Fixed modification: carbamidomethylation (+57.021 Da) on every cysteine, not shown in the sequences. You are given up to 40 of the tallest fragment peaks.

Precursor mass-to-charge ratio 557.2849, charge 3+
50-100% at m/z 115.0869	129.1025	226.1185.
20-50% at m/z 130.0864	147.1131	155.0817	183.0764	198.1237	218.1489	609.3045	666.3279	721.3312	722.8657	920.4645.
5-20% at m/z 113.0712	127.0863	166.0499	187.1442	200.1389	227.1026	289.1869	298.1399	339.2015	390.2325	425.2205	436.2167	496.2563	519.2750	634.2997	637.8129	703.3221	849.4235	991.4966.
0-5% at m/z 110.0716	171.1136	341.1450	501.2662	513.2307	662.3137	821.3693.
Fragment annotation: y1 147.1131 | y2 218.1489 | y3 289.1869 | y4 390.2325 | y5 519.2750 | y6 634.2997 | y7 721.3312 | y8 849.4235 | y8 2+ 425.2205 | y9 920.4645 | y10 991.4966 | y10 2+ 496.2563 | y12 2+ 609.3045 | y13 2+ 637.8129 | y14 2+ 666.3279 | y15 2+ 722.8657 | b2 226.1185 | b3 339.2015 | y1-H2O 129.1025 | y1-NH3 130.0864 | y2-H2O 200.1389 | y5-H2O 501.2662 | y7-H2O 703.3221 | b5-NH3 436.2167 | b7-NH3 662.3137 | a2 198.1237 | GP-CO internal 127.0863 | GP internal 155.0817 | LG internal 171.1136 | PE internal 227.1026 | PEA internal 298.1399 | GGPE internal 341.1450
Best candidate: [+26.0157]-AQLGGPEAAKSDETAAK (prob. 0.85) or something else (prob. 0.15)
Mods: an acetaldehyde adduct on the N-terminus | Bond coverage: 14 of 16 | Protein's organism: Homo sapiens

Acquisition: Sample species: Homo sapiens. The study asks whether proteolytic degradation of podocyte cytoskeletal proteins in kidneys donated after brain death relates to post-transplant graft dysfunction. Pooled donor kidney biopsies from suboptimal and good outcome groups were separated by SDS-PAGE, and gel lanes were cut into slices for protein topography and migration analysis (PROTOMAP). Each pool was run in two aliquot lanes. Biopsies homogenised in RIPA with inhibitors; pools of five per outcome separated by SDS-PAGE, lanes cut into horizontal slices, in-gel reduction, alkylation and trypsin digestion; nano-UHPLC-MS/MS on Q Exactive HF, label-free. The digestion used trypsin. Which instrument? Q Exactive HF.